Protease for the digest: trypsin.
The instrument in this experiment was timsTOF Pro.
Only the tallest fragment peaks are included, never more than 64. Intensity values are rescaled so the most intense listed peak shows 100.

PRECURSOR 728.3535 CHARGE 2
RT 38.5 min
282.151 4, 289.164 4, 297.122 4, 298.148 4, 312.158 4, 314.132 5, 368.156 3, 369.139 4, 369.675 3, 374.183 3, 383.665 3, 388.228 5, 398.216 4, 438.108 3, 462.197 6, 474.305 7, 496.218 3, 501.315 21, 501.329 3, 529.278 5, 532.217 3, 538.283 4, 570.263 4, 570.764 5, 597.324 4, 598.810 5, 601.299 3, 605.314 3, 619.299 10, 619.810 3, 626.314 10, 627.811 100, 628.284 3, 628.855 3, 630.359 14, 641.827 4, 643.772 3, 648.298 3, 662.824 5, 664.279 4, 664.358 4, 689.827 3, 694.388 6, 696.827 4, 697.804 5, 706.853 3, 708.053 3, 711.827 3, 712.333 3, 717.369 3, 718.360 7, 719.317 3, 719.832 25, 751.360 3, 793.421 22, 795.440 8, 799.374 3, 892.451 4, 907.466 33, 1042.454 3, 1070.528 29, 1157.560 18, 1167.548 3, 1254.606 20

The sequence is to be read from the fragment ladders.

Precursor m/z 728.3535, charge 2+, neutral mass 1454.692 Da.

y series, C-terminal residue first, counted from water plus a proton (19.018):
y2 289.164: +270.146 = tentatively N + R, order unknown
y3 388.228: +99.064 = V
y4 501.315: +113.087 = L/I
y5 630.359: +129.044 = E
y6 793.421: +163.062 = Y
y7 907.466: +114.045 = N
y8 1070.528: +163.062 = Y
y9 1157.560: +87.032 = S
y10 1254.606: +97.046 = P
From the last y ion to the intact peptide (MH+): 201.09 = tentatively N + S, order unknown

So far the sequence reads [201.09 Da]PSYNYELV[270.146 Da], with masses in place of the unread parts. Read L as L or I.

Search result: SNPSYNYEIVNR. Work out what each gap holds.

Gap 201.09 -> SN (201.075)
Gap 270.146 -> NR (270.144)
Its calculated mass is 1454.679 Da, and the precursor gives 1454.692.

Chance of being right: 99%
Fragment ions: y_10 2+ (627.811), y_7 (907.466), y_8 (1070.528), precursor-NH3 2+ (719.832), y_6 (793.421), y_4 (501.315), y_10 (1254.606), y_9 (1157.560), y_5 (630.359), y_10-NH3 2+ (619.299), internal NPSY (462.197), y_3 (388.228), b_4-NH3 (369.139), y_2 (289.164), b_4-H2O (368.156)